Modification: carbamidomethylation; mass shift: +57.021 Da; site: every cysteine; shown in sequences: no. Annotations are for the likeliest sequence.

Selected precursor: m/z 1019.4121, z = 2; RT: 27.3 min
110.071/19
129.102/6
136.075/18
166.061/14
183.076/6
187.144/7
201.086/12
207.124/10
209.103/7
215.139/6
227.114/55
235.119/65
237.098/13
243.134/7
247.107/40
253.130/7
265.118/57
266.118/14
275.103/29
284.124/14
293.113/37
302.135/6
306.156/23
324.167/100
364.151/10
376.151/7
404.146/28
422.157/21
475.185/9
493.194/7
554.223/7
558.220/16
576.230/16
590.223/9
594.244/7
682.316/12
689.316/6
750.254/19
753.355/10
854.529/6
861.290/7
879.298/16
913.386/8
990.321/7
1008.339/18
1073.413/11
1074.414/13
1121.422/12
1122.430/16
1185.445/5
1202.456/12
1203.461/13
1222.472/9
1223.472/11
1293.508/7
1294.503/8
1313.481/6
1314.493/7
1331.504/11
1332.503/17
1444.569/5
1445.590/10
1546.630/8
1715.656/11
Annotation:
- y2 +HA, 227.114
- y3 +P, 324.167
- y5 +DD, 554.223
- y6 +K, 682.316
- y7 +A, 753.355
- y8 +C, 913.386
- y9 +C, 1073.413
- y10 +E, 1202.456
- y11 +E, 1331.504
- y12 +L, 1444.569
- b2 +EY, 293.113
- b3 +E, 422.157
- b4 +A, 493.194
- b5 +T, 594.244
- y2-H2O, 209.103
- y3-H2O, 306.156
- y10-NH3, 1185.445
- y11-H2O, 1313.481
- b2-H2O, 275.103
- b3-H2O, 404.146
- b4-H2O, 475.185
- b5-H2O, 576.230
- b6-H2O, 689.316
- a2, 265.118
- internal EA-H2O, 183.076
- internal TL-CO, 187.144
- internal EA, 201.086
- internal PH-CO, 207.124
- internal TL, 215.139
- internal PH, 235.119
- internal LE, 243.134
- internal EAT-H2O, 284.124
- internal EAT, 302.135
- internal YEA, 364.151
- imm(H), 110.071
- imm(Y), 136.075
- y9 isotope, 1074.414
- y10 isotope, 1203.461
- y11-H2O isotope, 1314.493
ID: EYEATLEECCAKDDPHA
How sure: secure
Modifications: only the fixed ones
Calculated mass: 2036.8092 Da
Mass error: +0.2 ppm
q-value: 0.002
Protein match: Albumin (ALB, P02769)
Order not fixed by the main ion series: E1-Y2, H16-A17

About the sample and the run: In terms of species, the sample is from Mus musculus. Sample details: material: keratinocytes; genotype: Cre-inducible TurboID-MAP3K1 transgenic. The protease here was trypsin. These are HCD spectra acquired on Orbitrap Eclipse.